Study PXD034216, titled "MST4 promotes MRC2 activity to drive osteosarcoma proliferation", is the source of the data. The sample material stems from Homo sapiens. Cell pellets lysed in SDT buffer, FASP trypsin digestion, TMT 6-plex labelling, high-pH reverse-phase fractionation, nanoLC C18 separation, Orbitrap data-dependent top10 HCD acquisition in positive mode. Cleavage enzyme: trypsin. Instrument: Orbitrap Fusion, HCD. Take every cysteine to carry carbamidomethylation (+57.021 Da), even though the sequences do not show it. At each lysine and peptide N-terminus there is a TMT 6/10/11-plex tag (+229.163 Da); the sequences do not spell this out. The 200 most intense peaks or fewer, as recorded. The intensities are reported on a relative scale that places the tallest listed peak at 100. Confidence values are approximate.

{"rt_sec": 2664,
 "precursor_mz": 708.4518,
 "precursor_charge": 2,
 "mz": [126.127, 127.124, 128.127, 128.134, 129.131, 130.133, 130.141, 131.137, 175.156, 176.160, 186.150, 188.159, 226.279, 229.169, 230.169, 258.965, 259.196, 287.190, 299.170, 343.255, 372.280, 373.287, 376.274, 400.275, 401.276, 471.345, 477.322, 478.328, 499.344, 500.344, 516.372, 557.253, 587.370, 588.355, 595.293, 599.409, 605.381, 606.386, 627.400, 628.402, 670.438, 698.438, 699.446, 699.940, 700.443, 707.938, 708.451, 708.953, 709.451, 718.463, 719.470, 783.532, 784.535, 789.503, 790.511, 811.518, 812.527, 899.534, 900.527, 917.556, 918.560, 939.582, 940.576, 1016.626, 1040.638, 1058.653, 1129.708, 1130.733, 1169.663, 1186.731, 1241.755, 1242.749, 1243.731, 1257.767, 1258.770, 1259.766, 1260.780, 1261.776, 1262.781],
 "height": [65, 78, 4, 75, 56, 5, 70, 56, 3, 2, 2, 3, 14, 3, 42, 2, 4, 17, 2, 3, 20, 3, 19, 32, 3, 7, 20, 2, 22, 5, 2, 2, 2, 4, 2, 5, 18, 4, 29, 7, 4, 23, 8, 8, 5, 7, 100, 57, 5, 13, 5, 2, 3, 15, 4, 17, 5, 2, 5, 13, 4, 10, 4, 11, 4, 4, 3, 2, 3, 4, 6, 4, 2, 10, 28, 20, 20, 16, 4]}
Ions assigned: 376.274 y_1 +K, 477.322 y_2 +T, 605.381 y_3 +Q, 718.463 y_4 +L, 789.503 y_5 +A, 917.556 y_6 +Q, 1016.626 y_7 +V, 1129.708 y_8 +L, 287.190 b_1 +G, 400.275 b_2 +L, 499.344 b_3 +V, 627.400 b_4 +Q, 698.438 b_5 +A, 811.518 b_6 +L, 939.582 b_7 +Q, 587.370 y_3-H2O, 588.355 y_3-NH3, 900.527 y_6-NH3, 259.196 a_1, 372.280 a_2, 471.345 a_3, 599.409 a_4, 670.438 a_5, 708.451 precursor++, 299.170 int. VQA, 230.169 tag ion, 126.127 tag reporter, 127.124 tag reporter, 128.127 tag reporter, 128.134 tag reporter, 129.131 tag reporter, 130.133 tag reporter, 130.141 tag reporter, 131.137 tag reporter, 373.287 a_2 isotope, 401.276 b_2 isotope, 478.328 y_2 isotope, 500.344 b_3 isotope, 606.386 y_3 isotope, 628.402 b_4 isotope, 699.446 b_5 isotope, 700.443 b_5 2nd isotope, 708.953 precursor++ isotope, 709.451 precursor++ 2nd isotope, 719.470 y_4 isotope, 790.511 y_5 isotope, 812.527 b_6 isotope, 918.560 y_6 isotope
Peptide matches:
1. GLVQALQTK: high, 99%
Modified residues: only the fixed ones | Formula: C58[13C]8H116N14[15N]2O17 | Theoretical neutral mass: 1414.8913 Da | Error: -1.6 ppm | Share of listed intensity explained: 84% | Backbone bonds with an ion: 8 of 8 | Organism: Homo sapiens | Precursor neutral mass: 1414.889 Da | Residues the ladder does not order: none